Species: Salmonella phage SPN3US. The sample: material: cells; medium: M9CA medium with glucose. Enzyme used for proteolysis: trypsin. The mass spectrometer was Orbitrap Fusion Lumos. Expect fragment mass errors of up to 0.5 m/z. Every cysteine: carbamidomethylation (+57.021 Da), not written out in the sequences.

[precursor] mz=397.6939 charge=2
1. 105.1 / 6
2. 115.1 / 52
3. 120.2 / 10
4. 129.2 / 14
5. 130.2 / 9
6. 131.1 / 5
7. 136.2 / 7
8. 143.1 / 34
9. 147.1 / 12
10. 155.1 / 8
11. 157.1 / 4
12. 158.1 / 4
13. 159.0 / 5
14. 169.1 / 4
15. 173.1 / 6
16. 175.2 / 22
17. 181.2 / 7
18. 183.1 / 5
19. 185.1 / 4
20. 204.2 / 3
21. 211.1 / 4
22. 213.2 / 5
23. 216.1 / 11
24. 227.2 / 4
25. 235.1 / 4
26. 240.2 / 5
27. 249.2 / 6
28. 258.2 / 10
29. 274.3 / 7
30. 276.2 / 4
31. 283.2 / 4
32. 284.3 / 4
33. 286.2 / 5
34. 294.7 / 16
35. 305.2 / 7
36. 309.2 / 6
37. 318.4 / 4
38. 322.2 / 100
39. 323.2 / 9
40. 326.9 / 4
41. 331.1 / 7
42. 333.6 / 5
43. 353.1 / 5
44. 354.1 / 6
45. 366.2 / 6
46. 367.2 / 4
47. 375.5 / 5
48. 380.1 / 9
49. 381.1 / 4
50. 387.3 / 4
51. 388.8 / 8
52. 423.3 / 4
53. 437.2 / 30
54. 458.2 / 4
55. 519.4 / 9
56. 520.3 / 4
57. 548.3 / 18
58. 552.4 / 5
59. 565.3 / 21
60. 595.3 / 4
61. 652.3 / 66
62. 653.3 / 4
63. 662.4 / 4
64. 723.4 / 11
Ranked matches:
1. AASQDFR - 0.99
Modified residues: none | Calculated monoisotopic mass: 793.3719 Da | Mass error: +1.7 ppm | Share of listed intensity explained: 55% | Bonds covered: 6 of 6 | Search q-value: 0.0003
Assigned peaks: 322.2 is y2; 652.3 is y5; 115.1 is a2; 143.1 is b2; 437.2 is y3; 175.2 is y1; 565.3 is y4; 548.3 is y4-NH3; 723.4 is y6; 120.2 is imm F; 158.1 is y1-NH3; 157.1 is y1-H2O; 653.3 is y5 M+1